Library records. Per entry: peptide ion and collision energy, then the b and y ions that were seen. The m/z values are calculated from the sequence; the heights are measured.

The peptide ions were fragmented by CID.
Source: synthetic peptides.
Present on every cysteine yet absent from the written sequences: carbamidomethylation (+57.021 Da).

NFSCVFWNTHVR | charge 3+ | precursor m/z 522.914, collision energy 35
262.119 8 b2
406.712 3 y6^2
480.246 5 y7^2
529.780 1 y8^2
609.795 14 y9^2
653.311 100 y10^2
726.846 4 y11^2

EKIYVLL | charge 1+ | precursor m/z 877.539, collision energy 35
258.145 6 b2
371.229 13 b3
507.318 6 y4
534.292 18 b4
620.402 6 y5
633.361 60 b5
746.445 100 b6
748.497 4 y6

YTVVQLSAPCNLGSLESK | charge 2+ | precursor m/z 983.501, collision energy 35
363.187 1 y3
463.255 3 b4
476.271 5 y4
504.245 4 y9^2
552.771 2 y10^2
563.304 4 y5
588.290 3 y11^2
591.314 3 b5
620.325 10 y6
688.348 3 y13^2
704.398 12 b6
733.409 4 y7
752.377 3 y14^2
791.430 10 b7
847.452 5 y8
851.446 3 y16^2
862.467 23 b8
901.969 5 y17^2
959.520 5 b9
1007.483 2 y9
1104.535 100 y10
1119.550 1 b10
1175.573 29 y11
1233.593 2 b11
1262.604 41 y12
1346.677 5 b12
1375.689 18 y13
1403.699 1 b13
1490.731 1 b14
1503.747 13 y14
1602.816 3 y15
1603.815 4 b15
1732.857 2 b16
1819.890 2 b17

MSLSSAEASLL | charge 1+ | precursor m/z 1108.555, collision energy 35
532.298 2 y5
577.265 3 b6
603.335 2 y6
690.367 4 y7
706.308 11 b7
777.399 26 y8
864.377 27 b9
890.483 6 y9
977.515 100 y10

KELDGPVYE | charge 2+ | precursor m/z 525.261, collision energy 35
311.124 68 y2
370.203 1 b7^2
371.229 7 b3
451.735 23 b8^2
486.256 11 b4
507.245 6 y4
543.277 2 b5
564.266 10 y5
640.330 2 b6
679.293 7 y6
739.398 100 b7
792.377 3 y7
902.462 52 b8

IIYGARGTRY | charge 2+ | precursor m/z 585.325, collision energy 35
182.081 4 y1
227.175 21 b2
326.680 4 y5^2
338.182 4 y2
362.198 3 y6^2
390.709 18 y7^2
439.230 4 y3
447.260 7 b4
472.241 47 y8^2
494.788 100 b9^2
496.251 36 y4
518.297 5 b5
528.783 14 y9^2
674.398 22 b6
731.420 1 b7
780.411 8 y7
832.468 8 b8
943.474 8 y8
988.569 1 b9

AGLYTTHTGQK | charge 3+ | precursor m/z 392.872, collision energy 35
129.066 4 b2
242.150 9 b3
285.653 1 y5^2
336.177 4 y6^2
372.687 1 b7^2
386.701 25 y7^2
405.213 1 b4
433.241 2 y4
468.233 100 y8^2
515.751 11 b10^2
524.775 74 y9^2
553.285 64 y10^2
671.347 1 y6
772.395 1 y7

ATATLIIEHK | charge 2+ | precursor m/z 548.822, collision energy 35
173.092 7 b2
244.129 1 b3
284.172 19 y2
345.177 12 b4
376.737 7 y6^2
413.214 28 y3
427.261 24 y7^2
458.261 18 b5
462.779 100 y8^2
475.769 3 b9^2
513.303 31 y9^2
526.298 79 y4
571.345 15 b6
639.382 99 y5
684.429 7 b7
752.466 49 y6
813.472 4 b8
853.514 37 y7
924.551 37 y8
950.531 16 b9

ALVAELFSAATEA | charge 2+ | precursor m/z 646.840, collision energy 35
185.128 1 b2
219.098 5 y2
284.197 10 b3
320.145 17 y3
355.234 7 b4
391.182 14 y4
462.219 12 y5
484.277 65 b5
549.251 74 y6
597.361 56 b6
696.320 55 y7
744.429 100 b7
809.404 76 y8
831.461 19 b8
902.498 20 b9
938.447 9 y9
973.535 32 b10
1009.484 14 y10
1074.583 18 b11
1108.552 2 y11
1203.626 2 b12

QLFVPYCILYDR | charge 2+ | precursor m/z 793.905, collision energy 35
242.150 2 b2
389.218 10 b3
453.209 3 y3
488.287 10 b4
550.266 15 y8^2
566.293 4 y4
599.800 2 y9^2
679.377 1 y5
839.408 3 y6
1002.471 2 y7
1099.524 100 y8
1134.602 1 b9
1198.593 11 y9
1345.661 11 y10

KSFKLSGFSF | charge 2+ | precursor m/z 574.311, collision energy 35
166.086 2 y1
216.134 4 b2
253.118 10 y2
346.211 2 b6^2
363.203 3 b3
400.187 1 y3
448.255 4 b8^2
491.298 12 b4
544.240 5 y5
604.382 6 b5
657.324 4 y6
691.414 5 b6
748.435 2 b7
785.419 13 y7
895.504 14 b8
932.488 33 y8
982.536 3 b9
1019.520 100 y9

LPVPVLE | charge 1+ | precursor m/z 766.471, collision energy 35
261.145 12 y2
310.213 18 b3
407.265 2 b4
457.266 100 y4
506.334 16 b5
556.334 9 y5
619.418 28 b6
653.387 5 y6

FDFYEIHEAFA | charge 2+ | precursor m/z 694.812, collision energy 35
237.123 10 y2
263.103 5 b2
410.171 7 b3
437.203 2 y4
563.764 12 y9^2
573.234 5 b4
574.262 17 y5
576.753 26 b9^2
650.288 100 b10^2
687.346 3 y6
702.277 4 b5
815.361 10 b6
816.389 17 y7
952.420 6 b7
979.452 13 y8
1081.463 2 b8
1126.520 11 y9
1152.500 64 b9
1299.568 1 b10

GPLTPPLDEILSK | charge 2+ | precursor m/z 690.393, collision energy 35
268.166 3 b3
352.695 1 y6^2
369.213 24 b4
506.290 11 y9^2
556.814 4 y10^2
589.356 1 y5
914.519 4 y8
1011.572 100 y9
1112.620 10 y10
1225.704 1 y11